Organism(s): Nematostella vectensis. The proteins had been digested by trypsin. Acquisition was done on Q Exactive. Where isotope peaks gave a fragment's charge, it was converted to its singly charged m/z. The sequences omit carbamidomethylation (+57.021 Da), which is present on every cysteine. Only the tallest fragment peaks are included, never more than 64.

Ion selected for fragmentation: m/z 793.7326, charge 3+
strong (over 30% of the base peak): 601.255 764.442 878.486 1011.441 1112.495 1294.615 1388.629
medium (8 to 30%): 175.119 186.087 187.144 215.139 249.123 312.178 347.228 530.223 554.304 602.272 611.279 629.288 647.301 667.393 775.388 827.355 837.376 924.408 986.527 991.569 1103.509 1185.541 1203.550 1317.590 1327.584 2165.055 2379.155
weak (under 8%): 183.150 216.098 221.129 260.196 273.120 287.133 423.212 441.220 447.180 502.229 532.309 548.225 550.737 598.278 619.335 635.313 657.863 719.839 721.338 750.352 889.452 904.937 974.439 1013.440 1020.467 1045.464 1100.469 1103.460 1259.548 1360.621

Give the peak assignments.
y1 at 175.119, y2 at 312.178, y3 at 441.220, y4 at 554.304, y5 at 667.393, y6 at 764.442, y7 at 878.486, y8 at 991.569, y19 at 2165.055, b2 at 215.139, b8 at 974.439, b11 at 1203.550, b11^2 at 602.272, b12 at 1317.590, b13 at 1388.629, y3-H2O at 423.212, b11-H2O at 1185.541, b17-NH3^2 at 904.937, a2 at 187.144, int(AN) at 186.087, int(SAN) at 273.120, int(EESR) at 502.229

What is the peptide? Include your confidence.
TIEESREEASANALNPLLEHR, 99%

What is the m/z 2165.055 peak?
m/z 2165.055: y19, the last 19 residues (EESREEASANALNPLLEHR), charge 1+.

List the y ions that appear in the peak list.
y1, y2, y3, y4, y5, y6, y7, y8 and y19.

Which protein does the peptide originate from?
DRBM domain-containing protein (NEMVEDRAFT_v1g212566, A7SHZ6), residues 156 to 176.

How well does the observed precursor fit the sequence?
Error -2.8 ppm vs. calculated m/z 793.7348.